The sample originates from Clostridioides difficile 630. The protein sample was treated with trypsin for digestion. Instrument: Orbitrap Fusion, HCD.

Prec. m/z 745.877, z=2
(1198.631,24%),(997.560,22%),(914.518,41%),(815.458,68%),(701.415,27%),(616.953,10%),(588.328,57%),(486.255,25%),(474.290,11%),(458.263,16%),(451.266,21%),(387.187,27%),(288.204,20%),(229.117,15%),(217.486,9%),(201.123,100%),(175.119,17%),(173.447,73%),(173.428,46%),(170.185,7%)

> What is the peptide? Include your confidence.
DISNM(ox)VNIHYIR [0.99]

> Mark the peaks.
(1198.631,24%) y10-CH4SO,(997.560,22%) y8-CH4SO,(914.518,41%) y7,(815.458,68%) y6,(701.415,27%) y5,(616.953,10%) ?,(588.328,57%) y4,(486.255,25%) ?,(474.290,11%) ?,(458.263,16%) ?,(451.266,21%) y3,(387.187,27%) ?,(288.204,20%) y2,(229.117,15%) b2,(217.486,9%) ?,(201.123,100%) a2,(175.119,17%) y1,(173.447,73%) ?,(173.428,46%) ?,(170.185,7%) ?

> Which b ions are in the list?
b2.

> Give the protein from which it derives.
UTP--glucose-1-phosphate uridylyltransferase (gtaB, Q183E9), residues 93 to 104.